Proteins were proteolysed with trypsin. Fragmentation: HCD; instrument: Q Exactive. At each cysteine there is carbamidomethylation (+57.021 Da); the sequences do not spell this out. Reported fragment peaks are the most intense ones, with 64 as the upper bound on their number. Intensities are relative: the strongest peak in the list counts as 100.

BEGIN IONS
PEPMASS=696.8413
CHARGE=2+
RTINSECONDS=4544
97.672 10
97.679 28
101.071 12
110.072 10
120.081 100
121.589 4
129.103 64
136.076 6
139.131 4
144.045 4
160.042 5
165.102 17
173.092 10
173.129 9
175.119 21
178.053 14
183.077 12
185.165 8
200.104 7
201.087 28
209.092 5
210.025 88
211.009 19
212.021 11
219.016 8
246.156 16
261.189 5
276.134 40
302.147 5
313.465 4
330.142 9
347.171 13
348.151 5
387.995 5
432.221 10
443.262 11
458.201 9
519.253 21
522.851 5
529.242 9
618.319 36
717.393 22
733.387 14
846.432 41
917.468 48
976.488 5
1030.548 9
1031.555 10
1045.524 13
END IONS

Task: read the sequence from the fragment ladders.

From precursor m/z 696.8413 and charge 2+, the neutral mass comes to 1391.668 Da.

Start at 19.018 (water plus a proton) and follow the y series from the C-terminus:
y1 175.119: +156.101 = R
y2 246.156: +71.037 = A
y? 432.221: +186.065 = a gap, perhaps W, or A + D, or E + G
y? 519.253: +87.032 = S
y? 618.319: +99.066 = V
y? 717.393: +99.074 = V
y? 846.432: +129.039 = E
y? 917.468: +71.036 = A
y? 1045.524: +128.056 = Q
Interval from the last y ion to the full peptide (MH+): 347.15 = a stretch that the mass alone does not identify

b series, read from the N-terminus, beginning at a proton (1.007):
b2 201.087: +200.080 = a gap, perhaps A + E
b3 348.151: +147.064 = F

The steps fix [200.080]FQAEVVS[186.065]AR, where a mass stands for residues that they leave open.

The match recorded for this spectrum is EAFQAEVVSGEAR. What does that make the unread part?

200.080: EA, 200.080 by calculation
186.065: GE, 186.064 by calculation
Calculated mass 1391.668 Da; observed 1391.668 Da.

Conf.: high
Ion assignments:
m/z 120.081: imm. F
m/z 917.468: y9
m/z 846.432: y8
m/z 276.134: int(FQ)
m/z 618.319: y6
m/z 201.087: b2
m/z 717.393: y7
m/z 175.119: y1
m/z 519.253: y5
m/z 246.156: y2
m/z 1045.524: y10
m/z 347.171: int(AFQ)
m/z 101.071: imm. Q
m/z 183.077: b2-H2O
m/z 173.092: a2
m/z 432.221: y4
m/z 458.201: b4-H2O
m/z 330.142: b3-H2O
m/z 529.242: b5-H2O
m/z 200.104: int(QA)
m/z 348.151: b3